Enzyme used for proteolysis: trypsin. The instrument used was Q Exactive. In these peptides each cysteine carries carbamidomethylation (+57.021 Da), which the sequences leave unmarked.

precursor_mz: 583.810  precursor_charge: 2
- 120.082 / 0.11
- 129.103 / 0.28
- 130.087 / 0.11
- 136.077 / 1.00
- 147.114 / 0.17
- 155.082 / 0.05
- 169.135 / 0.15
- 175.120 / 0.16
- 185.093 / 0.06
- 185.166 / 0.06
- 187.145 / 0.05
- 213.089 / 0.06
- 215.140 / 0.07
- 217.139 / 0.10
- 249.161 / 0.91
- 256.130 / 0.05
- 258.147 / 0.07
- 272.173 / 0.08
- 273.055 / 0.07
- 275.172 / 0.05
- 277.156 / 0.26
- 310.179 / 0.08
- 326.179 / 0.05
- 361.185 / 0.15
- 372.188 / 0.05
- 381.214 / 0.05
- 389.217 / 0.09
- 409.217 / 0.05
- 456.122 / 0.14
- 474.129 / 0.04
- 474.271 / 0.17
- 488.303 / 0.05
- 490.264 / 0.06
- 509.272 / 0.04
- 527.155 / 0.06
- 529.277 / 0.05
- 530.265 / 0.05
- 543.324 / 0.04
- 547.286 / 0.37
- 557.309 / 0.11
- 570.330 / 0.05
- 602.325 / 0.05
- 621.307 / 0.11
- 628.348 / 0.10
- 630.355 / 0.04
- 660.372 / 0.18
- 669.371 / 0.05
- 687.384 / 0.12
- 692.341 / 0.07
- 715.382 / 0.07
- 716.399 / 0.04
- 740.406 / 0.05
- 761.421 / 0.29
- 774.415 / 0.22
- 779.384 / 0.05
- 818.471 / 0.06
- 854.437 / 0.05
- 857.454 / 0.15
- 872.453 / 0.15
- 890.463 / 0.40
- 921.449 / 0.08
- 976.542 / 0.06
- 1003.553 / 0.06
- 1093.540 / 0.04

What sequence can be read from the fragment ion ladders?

The 2+ precursor at m/z 583.810 corresponds to a neutral mass of 1165.605 Da.

y ions in order from the C-terminus, measured from water plus a proton (19.018):
y1 147.114: +128.096 = K
y2 275.172: +128.058 = Q
y3 389.217: +114.045 = N
y4 490.264: +101.047 = T
y5 547.286: +57.022 = G
y6 660.372: +113.086 = L/I
y7 761.421: +101.049 = T
y8 890.463: +129.042 = E
y9 1003.553: +113.090 = L/I
The gap from the last y ion to the whole peptide (MH+) is 163.06, which corresponds to Y

The spectrum is assigned to YLETLGTNQK, calculated mass 1165.598 Da. Caveat: nothing in these steps tells L from I.

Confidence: 99%
Assignments: 136.077 Y immonium, 249.161 a2+, 890.463 y8+, 547.286 y5+, 761.421 y7+, 129.103 y1-H2O+, 277.156 b2+, 660.372 y6+, 147.114 y1+, 872.453 y8-H2O+, 130.087 y1-NH3+, 389.217 y3+, 215.140 internal TL, 258.147 y2-NH3+, 1003.553 y9+, 490.264 y4+, 530.265 y5-NH3+, 602.325 b5-H2O+, 529.277 y5-H2O+, 372.188 y3-NH3+, 275.172 y2+, 381.214 y7++, 187.145 internal TL-CO